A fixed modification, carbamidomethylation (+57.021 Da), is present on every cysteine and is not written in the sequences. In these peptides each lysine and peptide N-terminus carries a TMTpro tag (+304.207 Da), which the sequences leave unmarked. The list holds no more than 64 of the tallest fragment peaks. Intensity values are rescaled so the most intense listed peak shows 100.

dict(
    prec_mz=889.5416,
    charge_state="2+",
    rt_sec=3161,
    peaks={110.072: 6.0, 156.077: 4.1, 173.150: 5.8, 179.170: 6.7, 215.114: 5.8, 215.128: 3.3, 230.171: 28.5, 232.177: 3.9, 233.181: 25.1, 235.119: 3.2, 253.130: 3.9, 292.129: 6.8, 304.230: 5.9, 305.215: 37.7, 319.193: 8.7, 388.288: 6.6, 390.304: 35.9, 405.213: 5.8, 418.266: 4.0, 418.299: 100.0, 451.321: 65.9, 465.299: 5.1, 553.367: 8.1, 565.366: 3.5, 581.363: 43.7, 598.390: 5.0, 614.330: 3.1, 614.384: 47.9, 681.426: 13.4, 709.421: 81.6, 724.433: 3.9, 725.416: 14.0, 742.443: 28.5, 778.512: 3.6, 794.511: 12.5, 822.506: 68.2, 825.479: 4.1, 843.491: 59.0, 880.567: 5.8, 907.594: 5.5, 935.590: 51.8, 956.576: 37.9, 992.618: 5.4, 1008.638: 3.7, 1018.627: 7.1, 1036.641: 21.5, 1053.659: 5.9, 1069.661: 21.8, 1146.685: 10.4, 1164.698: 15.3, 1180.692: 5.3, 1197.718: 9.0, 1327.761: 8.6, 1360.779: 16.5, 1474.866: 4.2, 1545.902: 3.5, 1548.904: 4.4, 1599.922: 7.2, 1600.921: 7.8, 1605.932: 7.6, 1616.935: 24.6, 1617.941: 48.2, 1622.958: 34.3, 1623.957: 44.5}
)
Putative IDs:
1. LYQLLTQYK (confidence 0.99)
Formula: C72[13C]14H138N14[15N]4O21
Monoisotopic mass: 1777.0635 Da
Precursor error: +2.9 ppm
Share of listed intensity explained: 71%
Bond coverage: 8 of 8
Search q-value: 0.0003
Organism: Homo sapiens
Precursor neutral mass: 1777.069 Da
Residues whose order the peaks leave open: none
Annotation: 292.129 int. YQ; 305.215 tag ion; 390.304 a1; 405.213 int. YQL; 418.299 b1; 451.321 y1; 553.367 a2; 581.363 b2; 614.384 y2; 681.426 a3; 709.421 b3; 724.433 y3-H2O; 725.416 y3-NH3; 742.443 y3; 794.511 a4; 822.506 b4; 825.479 y4-H2O; 843.491 y4; 907.594 a5; 935.590 b5; 956.576 y5; 1008.638 a6; 1018.627 b6-H2O; 1036.641 b6; 1069.661 y6; 1146.685 b7-H2O; 1164.698 b7; 1180.692 y7-NH3; 1197.718 y7; 1327.761 b8; 1360.779 y8

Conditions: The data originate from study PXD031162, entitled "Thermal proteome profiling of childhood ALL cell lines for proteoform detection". The sample was prepared from Homo sapiens. Digestion: trypsin. Mass spectrometer Q Exactive HF, fragmentation HCD.